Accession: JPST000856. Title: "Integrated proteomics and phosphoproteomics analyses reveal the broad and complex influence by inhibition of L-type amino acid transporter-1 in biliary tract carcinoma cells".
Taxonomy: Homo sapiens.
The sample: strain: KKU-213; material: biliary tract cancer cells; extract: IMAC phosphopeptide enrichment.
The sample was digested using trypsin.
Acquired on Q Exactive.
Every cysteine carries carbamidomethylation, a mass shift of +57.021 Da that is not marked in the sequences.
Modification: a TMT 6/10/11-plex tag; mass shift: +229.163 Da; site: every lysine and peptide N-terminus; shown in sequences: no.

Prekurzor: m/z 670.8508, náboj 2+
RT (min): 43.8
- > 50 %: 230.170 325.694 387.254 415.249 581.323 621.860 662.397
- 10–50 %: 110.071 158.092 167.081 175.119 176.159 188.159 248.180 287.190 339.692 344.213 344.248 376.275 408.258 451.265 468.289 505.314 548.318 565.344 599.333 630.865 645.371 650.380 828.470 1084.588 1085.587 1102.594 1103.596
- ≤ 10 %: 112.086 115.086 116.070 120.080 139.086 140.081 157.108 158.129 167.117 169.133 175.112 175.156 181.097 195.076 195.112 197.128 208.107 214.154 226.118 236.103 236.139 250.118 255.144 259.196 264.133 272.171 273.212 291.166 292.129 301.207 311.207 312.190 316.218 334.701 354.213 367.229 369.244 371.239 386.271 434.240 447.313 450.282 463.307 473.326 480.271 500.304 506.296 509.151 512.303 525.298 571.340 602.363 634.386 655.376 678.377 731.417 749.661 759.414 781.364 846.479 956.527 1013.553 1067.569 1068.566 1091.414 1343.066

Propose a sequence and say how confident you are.
GGAPS(ph)PPPPVR (confidence 99%)

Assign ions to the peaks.
175.119 [y1]; 371.239 [y3]; 468.289 [y4]; 565.344 [y5]; 662.397 [y6]; 287.190 [b1]; 344.213 [b2]; 415.249 [b3]; 512.303 [b4]; 157.108 [y1-H2O]; 158.092 [y1-NH3]; 354.213 [y3-NH3]; 450.282 [y4-H2O]; 451.265 [y4-NH3]; 548.318 [y5-NH3]; 645.371 [y6-NH3]; 731.417 [y7-H3PO4]; 828.470 [y8-H3PO4]; 956.527 [y10-H3PO4]; 581.323 [b5-H3PO4]; 678.377 [b6-H3PO4]; 259.196 [a1]; 316.218 [a2]; 387.254 [a3]; 621.860 [precursor-H3PO4^2]; 167.117 [int(PP-CO)]; 169.133 [int(PV-CO)]; 195.112 [int(PP)]; 197.128 [int(PV)]; 226.118 [int(GAP)]; 112.086 [imm R-NH3]; 230.170 [whole tag]

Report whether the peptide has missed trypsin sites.
Zero.

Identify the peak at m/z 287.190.
The peak at m/z 287.190 comes from b1, that is, the first residue (G), charge 1+.

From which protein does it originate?
TBC1 domain family member 10B (TBC1D10B, Q4KMP7), residues 674 to 684.